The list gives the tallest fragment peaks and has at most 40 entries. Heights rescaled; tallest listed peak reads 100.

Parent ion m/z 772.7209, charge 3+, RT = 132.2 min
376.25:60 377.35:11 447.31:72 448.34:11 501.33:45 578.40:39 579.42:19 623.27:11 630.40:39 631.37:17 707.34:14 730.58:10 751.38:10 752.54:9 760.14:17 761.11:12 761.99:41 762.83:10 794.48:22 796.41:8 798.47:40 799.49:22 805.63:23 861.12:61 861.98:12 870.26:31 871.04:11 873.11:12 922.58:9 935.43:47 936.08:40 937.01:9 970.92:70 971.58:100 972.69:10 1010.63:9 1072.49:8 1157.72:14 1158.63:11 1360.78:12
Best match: [+229.1629]-LSAEPAPDFSDYSEMAK[+229.1629] (prob. 99%)
Mods: a TMT 6/10/11-plex tag on the N-terminus and a TMT 6/10/11-plex tag on K17; Formula: C97[13C]8H160N20[15N]2O34S; Matched intensity: 72%; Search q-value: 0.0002; Protein: Reticulon-4 (RTN4, Q9NQC3); Precursor neutral mass: 2315.141 Da
Fragment annotation:
376.25	y1
377.35	y1+i
447.31	y2
448.34	y2+i
501.33	b3
578.40	y3
623.27	b10^2
630.40	b4
631.37	b4+i
707.34	y4
760.14	y11^2
761.99	b12^2
794.48	y5
796.41	b13-H2O^2
798.47	b6
799.49	b6+i
805.63	b13^2
861.12	b14-H2O^2
870.26	b14^2
935.43	b15^2
970.92	b16^2
1010.63	b8
1072.49	y7
1157.72	b9
1158.63	b9+i

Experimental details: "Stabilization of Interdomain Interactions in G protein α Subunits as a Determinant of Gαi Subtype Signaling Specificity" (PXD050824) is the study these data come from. The biological source of the sample is Homo sapiens. Digestion was done with trypsin. Instrument: Orbitrap Fusion, CID. Fragment tolerance: 0.5 m/z.